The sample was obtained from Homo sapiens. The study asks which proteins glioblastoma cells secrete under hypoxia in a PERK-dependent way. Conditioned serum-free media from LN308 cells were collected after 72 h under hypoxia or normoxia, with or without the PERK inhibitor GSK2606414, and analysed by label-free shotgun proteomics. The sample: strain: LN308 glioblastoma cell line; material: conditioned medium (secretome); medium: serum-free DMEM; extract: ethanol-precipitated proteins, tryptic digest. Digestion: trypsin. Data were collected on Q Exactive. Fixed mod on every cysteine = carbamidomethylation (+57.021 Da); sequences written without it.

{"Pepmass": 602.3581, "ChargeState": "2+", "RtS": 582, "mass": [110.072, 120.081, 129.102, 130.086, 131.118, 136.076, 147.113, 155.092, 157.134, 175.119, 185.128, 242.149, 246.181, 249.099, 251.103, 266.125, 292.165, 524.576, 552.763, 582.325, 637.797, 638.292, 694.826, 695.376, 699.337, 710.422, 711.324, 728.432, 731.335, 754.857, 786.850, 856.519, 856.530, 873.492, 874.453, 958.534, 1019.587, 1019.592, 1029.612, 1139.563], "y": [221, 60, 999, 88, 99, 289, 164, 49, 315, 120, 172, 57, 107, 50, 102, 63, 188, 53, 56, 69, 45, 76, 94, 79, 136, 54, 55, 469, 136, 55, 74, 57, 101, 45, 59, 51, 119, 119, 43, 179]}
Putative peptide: ALYKPKQEVK (confidence 99%)
Modifications: none
Formula: C56H94N14O15
Mass error: -0.5 ppm
Matched intensity: 56%
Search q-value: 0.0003
Protein: CD109 antigen (CD109, Q6YHK3)
Residues: 138-147
Assignments:
y1 +K 147.113
y2 +V 246.181
y6 728.432
y7 +K 856.530
y8 +Y 1019.587
b2 +AL 185.128
b8 958.534
y1-H2O 129.102
y1-NH3 130.086
y6-H2O 710.422
a2 157.134
int(PKQEV) 582.325
imm Y 136.076